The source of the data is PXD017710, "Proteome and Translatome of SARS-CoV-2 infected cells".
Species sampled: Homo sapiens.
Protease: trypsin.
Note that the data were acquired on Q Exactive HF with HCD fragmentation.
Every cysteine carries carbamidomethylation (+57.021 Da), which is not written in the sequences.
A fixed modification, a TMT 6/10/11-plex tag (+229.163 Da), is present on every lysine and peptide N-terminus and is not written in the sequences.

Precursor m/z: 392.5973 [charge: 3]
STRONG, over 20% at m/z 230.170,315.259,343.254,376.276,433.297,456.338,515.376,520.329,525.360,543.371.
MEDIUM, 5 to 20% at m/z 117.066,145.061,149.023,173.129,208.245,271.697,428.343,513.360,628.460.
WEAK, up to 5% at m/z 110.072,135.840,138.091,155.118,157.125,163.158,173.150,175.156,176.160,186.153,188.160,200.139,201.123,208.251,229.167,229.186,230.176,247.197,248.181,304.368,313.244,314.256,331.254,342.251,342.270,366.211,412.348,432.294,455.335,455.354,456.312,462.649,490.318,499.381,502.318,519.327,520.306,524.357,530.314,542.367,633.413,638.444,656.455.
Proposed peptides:
- LLSISGK [0.50]
- LLSLSGK [0.50]
The sequence fits with Ile and with Leu.
Labelled peaks, taking the likeliest candidate:
- 117.066: internal SG-CO
- 145.061: internal SG
- 173.129: internal LS-CO
- 201.123: internal LS
- 230.170: intact tag
- 315.259: a1
- 343.254: b1
- 376.276: y1
- 428.343: a2
- 433.297: y2
- 456.338: b2
- 502.318: y3-H2O
- 515.376: a3
- 520.329: y3
- 525.360: b3-H2O
- 543.371: b3
- 628.460: a4
- 633.413: y4
- 638.444: b4-H2O
- 656.455: b4